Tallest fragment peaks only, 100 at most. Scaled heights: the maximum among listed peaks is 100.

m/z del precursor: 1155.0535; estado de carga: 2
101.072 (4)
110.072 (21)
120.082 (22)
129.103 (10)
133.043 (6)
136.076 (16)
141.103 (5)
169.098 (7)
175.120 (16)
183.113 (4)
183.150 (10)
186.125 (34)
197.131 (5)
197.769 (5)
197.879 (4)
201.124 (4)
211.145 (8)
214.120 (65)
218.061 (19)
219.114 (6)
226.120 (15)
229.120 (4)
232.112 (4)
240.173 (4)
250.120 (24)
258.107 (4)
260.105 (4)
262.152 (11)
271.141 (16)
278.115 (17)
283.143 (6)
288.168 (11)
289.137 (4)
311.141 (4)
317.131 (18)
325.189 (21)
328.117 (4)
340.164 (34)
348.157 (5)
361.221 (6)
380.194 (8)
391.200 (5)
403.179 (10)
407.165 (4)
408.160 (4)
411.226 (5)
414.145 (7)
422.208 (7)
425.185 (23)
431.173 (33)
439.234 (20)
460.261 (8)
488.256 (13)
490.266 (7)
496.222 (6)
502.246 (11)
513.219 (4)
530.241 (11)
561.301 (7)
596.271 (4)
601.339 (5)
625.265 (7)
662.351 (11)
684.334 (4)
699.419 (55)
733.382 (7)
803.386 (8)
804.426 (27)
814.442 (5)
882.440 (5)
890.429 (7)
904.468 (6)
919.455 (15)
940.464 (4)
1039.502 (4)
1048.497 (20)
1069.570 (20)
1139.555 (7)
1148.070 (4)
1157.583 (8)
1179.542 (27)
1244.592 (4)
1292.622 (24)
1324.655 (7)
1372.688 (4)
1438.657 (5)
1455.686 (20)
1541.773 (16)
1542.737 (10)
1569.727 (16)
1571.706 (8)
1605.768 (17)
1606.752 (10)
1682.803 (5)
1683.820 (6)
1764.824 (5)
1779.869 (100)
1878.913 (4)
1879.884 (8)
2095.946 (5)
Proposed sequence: NVGC(cam)VPINYLMEDAATAEVSR
Conf.: high
Modified residues: carbamidomethylation on C4
Formula: C97H157N27O34S2
Theoretical neutral mass: 2308.0828 Da
Mass error: +4.2 ppm
Cleavages seen: 19 of 20
Measured neutral mass: 2308.092 Da
Residues whose order the peaks leave open: N1-V2
Fragment assignments: {"y1": 175.120, "y2": 262.152, "y3": 361.221, "y4": 490.266, "y5": 561.301, "y6": 662.351, "y7": 733.382, "y8": 804.426, "y9": 919.455, "y10": 1048.497, "y11": 1179.542, "y12": 1292.622, "y13": 1455.686, "y14": 1569.727, "y15": 1682.803, "y16": 1779.869, "y16++": 890.429, "b2": 214.120, "b3": 271.141, "b4": 431.173, "b5": 530.241, "y13-NH3": 1438.657, "y19-H2O++": 1039.502, "b4-NH3": 414.145, "b5-NH3": 513.219, "b11-NH3": 1244.592, "a2": 186.125, "a4": 403.179, "a5": 502.246, "int. PI-CO": 183.150, "int. VP": 197.131, "int. EV-CO": 201.124, "int. PI": 211.145, "int. GC(cam)": 218.061, "int. EV": 229.120, "int. NY-CO": 250.120, "int. NY": 278.115, "int. VGC(cam)": 317.131, "int. PIN": 325.189, "int. INY": 391.200, "int. PINY": 488.256, "int. PINYL": 601.339, "imm. C(cam)": 133.043, "imm. Y": 136.076, "y15 iso1": 1683.820}

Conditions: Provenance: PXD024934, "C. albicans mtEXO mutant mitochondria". Biological source: Candida albicans. Recorded for this sample: material: isolated mitochondria; extract: FASP trypsin digest. For digestion, trypsin was used. Instrument: LTQ Orbitrap Elite (fragmentation by HCD).